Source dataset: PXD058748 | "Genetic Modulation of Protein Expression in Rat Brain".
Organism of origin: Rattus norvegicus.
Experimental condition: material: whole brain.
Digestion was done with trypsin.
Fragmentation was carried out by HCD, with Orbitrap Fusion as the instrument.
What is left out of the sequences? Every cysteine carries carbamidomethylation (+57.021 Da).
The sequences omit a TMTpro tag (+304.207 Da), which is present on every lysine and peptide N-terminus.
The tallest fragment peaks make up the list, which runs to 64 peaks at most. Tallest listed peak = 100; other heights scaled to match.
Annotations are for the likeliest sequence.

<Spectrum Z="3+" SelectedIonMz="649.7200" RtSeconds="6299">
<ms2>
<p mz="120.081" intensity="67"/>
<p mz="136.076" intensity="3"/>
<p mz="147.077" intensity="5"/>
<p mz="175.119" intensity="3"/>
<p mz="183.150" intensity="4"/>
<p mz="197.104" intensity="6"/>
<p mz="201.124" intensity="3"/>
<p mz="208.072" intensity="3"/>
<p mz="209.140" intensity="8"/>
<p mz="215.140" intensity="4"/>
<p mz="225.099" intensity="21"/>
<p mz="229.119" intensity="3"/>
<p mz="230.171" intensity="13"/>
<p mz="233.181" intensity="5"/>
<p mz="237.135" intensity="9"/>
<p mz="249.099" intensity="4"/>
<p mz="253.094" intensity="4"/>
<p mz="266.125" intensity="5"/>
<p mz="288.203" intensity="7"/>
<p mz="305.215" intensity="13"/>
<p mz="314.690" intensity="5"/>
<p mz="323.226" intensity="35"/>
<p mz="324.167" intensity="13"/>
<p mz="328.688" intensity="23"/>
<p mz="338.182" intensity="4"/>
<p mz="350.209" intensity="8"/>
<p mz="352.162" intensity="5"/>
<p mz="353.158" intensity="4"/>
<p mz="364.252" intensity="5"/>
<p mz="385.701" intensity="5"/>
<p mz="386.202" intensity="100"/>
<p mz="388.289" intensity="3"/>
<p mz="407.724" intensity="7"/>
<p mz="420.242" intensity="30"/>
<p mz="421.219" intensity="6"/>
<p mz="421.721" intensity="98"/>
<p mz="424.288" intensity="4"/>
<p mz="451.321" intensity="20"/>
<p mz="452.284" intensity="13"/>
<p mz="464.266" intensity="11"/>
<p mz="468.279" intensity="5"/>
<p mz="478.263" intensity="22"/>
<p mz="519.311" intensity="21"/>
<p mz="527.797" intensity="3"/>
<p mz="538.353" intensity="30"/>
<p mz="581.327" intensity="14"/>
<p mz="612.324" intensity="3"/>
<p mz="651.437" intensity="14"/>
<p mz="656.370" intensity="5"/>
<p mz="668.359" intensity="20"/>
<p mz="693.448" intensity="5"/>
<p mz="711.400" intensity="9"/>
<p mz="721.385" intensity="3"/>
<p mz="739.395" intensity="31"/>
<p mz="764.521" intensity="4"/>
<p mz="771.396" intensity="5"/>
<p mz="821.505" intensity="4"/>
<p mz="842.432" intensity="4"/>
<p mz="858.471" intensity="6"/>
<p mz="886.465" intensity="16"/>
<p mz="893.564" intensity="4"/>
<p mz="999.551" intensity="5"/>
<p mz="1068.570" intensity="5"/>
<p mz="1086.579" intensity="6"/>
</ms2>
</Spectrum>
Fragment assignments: 386.202 = b4 2+, 421.721 = b5 2+, 420.242 = b1, 538.353 = y2, 328.688 = b3 2+, 478.263 = b6 2+, 225.099 = internal HD-CO, 519.311 = b2, 451.321 = y1, 651.437 = y3, 305.215 = tag ion, 237.135 = internal VH, 209.140 = internal VH-CO, 656.370 = b3, 352.162 = internal VHD, 771.396 = b4, 764.521 = y4, 253.094 = internal HD, 842.432 = b5, 893.564 = y5, 229.119 = internal VE, 527.797 = b7 2+, 201.124 = internal IS
Assignment: DVHDALVEIISK (99%)
Theoretical neutral mass: 1946.1334 Da; Mass error: +2.5 ppm; Share of listed intensity explained: 54%; From protein: Methionine synthase reductase (Mtrr, Q498R1); Protein positions: 661-672; Neutral mass: 1946.138 Da; Stretches of unproven order: none